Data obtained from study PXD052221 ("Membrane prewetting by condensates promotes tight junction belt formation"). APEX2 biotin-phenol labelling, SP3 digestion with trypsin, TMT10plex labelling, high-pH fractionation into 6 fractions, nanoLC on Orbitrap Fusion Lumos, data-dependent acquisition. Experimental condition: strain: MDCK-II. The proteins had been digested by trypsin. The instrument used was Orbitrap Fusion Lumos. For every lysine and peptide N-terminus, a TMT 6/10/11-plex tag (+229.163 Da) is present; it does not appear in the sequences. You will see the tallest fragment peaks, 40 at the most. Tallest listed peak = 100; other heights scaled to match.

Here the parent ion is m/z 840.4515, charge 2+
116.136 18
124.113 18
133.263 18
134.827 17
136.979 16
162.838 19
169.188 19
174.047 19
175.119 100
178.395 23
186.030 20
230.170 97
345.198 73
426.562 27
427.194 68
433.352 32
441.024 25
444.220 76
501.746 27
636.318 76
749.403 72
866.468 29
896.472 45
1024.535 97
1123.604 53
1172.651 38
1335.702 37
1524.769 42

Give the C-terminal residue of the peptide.
The residue is arginine (R).

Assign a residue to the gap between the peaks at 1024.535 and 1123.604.
Gap 99.069: valine (V), residue mass 99.068.

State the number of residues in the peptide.
A total of 12 residues.

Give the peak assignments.
* 175.119 = y1
* 230.170 = cleaved tag
* 345.198 = b1
* 427.194 = y4-17
* 444.220 = y4
* 636.318 = b3
* 749.403 = b4
* 896.472 = b5
* 1024.535 = b6
* 1123.604 = b7
* 1172.651 = y10
* 1335.702 = y11

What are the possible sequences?
DYQLFQVLPGDR
ID confidence: very strong, 99%

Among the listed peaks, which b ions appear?
b1, b3, b4, b5, b6 and b7.

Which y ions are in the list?
y1, y4, y10 and y11.